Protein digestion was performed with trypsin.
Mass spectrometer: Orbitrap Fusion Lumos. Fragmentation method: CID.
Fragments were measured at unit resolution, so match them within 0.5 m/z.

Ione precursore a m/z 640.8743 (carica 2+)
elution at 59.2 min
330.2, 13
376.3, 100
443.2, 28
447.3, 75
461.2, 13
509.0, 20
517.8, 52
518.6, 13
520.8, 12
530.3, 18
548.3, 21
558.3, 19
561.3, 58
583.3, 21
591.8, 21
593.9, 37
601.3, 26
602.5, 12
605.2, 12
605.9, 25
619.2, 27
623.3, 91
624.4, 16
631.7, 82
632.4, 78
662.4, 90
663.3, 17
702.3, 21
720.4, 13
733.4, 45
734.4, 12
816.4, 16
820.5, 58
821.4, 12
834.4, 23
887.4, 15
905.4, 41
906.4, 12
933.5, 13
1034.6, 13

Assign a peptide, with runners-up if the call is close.
FVTLSATNAK(+229.16), firm

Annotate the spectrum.
376.3 = y_1, 447.3 = y_2, 561.3 = y_3, 662.4 = y_4, 733.4 = y_5, 820.5 = y_6, 933.5 = y_7, 1034.6 = y_8, 517.8 = y_8++, 461.2 = b_4, 548.3 = b_5, 619.2 = b_6, 720.4 = b_7, 834.4 = b_8, 905.4 = b_9, 330.2 = b_3-H2O, 443.2 = b_4-H2O, 530.3 = b_5-H2O, 601.3 = b_6-H2O, 702.3 = b_7-H2O, 816.4 = b_8-H2O, 887.4 = b_9-H2O, 631.7 = parent-H2O++, 602.5 = b_6-H2O isotope, 663.3 = y_4 isotope, 734.4 = y_5 isotope, 821.4 = y_6 isotope, 906.4 = b_9 isotope

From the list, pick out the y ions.
y1, y2, y3, y4, y5, y6, y7 and y8.

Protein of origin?
ATPase WRNIP1 (WRNIP1, Q96S55), residues 292 to 301.

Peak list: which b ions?
b4, b5, b6, b7, b8 and b9.

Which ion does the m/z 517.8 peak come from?
What appears at m/z 517.8 is y_8++, namely the last 8 residues (TLSATNAK), charge 2+.